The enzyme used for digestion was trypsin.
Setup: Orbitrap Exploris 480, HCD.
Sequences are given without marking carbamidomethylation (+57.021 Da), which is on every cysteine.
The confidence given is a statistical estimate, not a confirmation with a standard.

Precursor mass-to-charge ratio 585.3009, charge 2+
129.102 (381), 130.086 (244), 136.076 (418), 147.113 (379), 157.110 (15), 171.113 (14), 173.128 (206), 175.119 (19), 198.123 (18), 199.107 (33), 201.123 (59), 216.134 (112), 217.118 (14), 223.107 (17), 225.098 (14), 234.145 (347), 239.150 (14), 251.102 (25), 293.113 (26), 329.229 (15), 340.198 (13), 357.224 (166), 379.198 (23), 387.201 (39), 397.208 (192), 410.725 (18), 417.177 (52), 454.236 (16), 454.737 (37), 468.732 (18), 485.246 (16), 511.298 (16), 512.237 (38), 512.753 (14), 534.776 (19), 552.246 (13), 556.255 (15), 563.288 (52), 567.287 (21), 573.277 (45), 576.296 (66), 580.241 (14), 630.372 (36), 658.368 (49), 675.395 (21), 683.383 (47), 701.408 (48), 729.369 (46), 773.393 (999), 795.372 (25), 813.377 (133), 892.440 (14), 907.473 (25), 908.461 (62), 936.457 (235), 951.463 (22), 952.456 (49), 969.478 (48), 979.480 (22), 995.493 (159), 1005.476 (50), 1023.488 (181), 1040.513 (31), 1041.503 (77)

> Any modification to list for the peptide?
Negative.

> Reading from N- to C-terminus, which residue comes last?
Lysine (K)

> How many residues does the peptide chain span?
It contains 10 residues.

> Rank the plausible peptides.
  TVRPGFDYSK | 0.99

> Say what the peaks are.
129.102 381 y1-H2O
130.086 244 y1-NH3
136.076 418 imm(Y)
147.113 379 y1
157.110 15 ?
171.113 14 ?
173.128 206 a2
175.119 19 ?
198.123 18 ?
199.107 33 ?
201.123 59 b2
216.134 112 y2-H2O
217.118 14 y2-NH3
223.107 17 int. YS-CO
225.098 14 ?
234.145 347 y2
239.150 14 ?
251.102 25 int. YS
293.113 26 ?
329.229 15 a3
340.198 13 b3-NH3
357.224 166 b3
379.198 23 y3-H2O
387.201 39 b7++
397.208 192 y3
410.725 18 ?
417.177 52 int. PGFD
454.236 16 ?
454.737 37 ?
468.732 18 b8++
485.246 16 y8++
511.298 16 b5
512.237 38 y4
512.753 14 ?
534.776 19 y9++
552.246 13 ?
556.255 15 ?
563.288 52 ?
567.287 21 ?
573.277 45 ?
576.296 66 p-H2O++
580.241 14 int. PGFDY
630.372 36 a6
658.368 49 b6
675.395 21 ?
683.383 47 ?
701.408 48 ?
729.369 46 ?
773.393 999 b7
795.372 25 y7-H2O
813.377 133 y7
892.440 14 ?
907.473 25 ?
908.461 62 a8
936.457 235 b8
951.463 22 y8-H2O
952.456 49 y8-NH3
969.478 48 y8
979.480 22 ?
995.493 159 a9
1005.476 50 b9-H2O
1023.488 181 b9
1040.513 31 ?
1041.503 77 ?

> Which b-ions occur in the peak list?
b2, b3, b5, b6, b7, b8 and b9.

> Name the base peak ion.
The m/z 773.393 peak is b7, meaning the first 7 residues (TVRPGFD), charge 1+.

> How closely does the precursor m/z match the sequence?
Theoretical m/z 585.3011; mass error -0.4 ppm.